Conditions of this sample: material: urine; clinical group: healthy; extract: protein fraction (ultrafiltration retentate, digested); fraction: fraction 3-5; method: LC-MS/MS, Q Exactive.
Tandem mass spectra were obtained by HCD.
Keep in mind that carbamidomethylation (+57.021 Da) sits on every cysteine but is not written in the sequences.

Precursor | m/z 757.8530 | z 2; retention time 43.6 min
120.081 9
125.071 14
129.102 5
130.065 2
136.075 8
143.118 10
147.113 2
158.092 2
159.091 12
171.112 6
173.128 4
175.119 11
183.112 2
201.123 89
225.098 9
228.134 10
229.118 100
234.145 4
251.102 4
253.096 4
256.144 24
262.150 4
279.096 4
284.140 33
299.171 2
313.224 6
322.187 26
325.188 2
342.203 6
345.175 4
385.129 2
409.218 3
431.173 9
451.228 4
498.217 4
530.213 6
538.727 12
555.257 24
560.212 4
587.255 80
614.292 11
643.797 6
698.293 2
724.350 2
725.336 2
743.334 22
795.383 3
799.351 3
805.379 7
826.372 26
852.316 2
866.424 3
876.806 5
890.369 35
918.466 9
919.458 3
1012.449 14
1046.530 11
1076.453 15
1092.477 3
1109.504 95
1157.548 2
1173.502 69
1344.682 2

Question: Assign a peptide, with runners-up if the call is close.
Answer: DLIPWM(+15.99)EYEFR - 99%

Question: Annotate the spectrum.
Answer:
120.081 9 F immonium
125.071 14 unassigned
129.102 5 unassigned
130.065 2 unassigned
136.075 8 Y immonium
143.118 10 unassigned
147.113 2 unassigned
158.092 2 y1-NH3
159.091 12 W immonium
171.112 6 unassigned
173.128 4 unassigned
175.119 11 y1
183.112 2 unassigned
201.123 89 a2
225.098 9 unassigned
228.134 10 unassigned
229.118 100 b2
234.145 4 unassigned
251.102 4 unassigned
253.096 4 unassigned
256.144 24 int PW-CO
262.150 4 unassigned
279.096 4 unassigned
284.140 33 int PW
299.171 2 unassigned
313.224 6 unassigned
322.187 26 y2
325.188 2 unassigned
342.203 6 b3
345.175 4 unassigned
385.129 2 unassigned
409.218 3 unassigned
431.173 9 int PWM(+15.99)
451.228 4 y3
498.217 4 unassigned
530.213 6 y7-NH3^2
538.727 12 y7^2
555.257 24 y8-CH4SO^2
560.212 4 unassigned
587.255 80 y8^2
614.292 11 y4
643.797 6 y9^2
698.293 2 unassigned
724.350 2 unassigned
725.336 2 unassigned
743.334 22 y5
795.383 3 unassigned
799.351 3 unassigned
805.379 7 unassigned
826.372 26 y6-CH4SO
852.316 2 int PWM(+15.99)EYE
866.424 3 unassigned
876.806 5 unassigned
890.369 35 y6
918.466 9 unassigned
919.458 3 unassigned
1012.449 14 y7-CH4SO
1046.530 11 unassigned
1076.453 15 y7
1092.477 3 unassigned
1109.504 95 y8-CH4SO
1157.548 2 unassigned
1173.502 69 y8
1344.682 2 unassigned

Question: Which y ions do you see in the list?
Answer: y1, y2, y3, y4, y5, y6, y7, y8 and y9.

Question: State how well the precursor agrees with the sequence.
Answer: The deviation from the calculated m/z of 757.8529 is +0.2 ppm.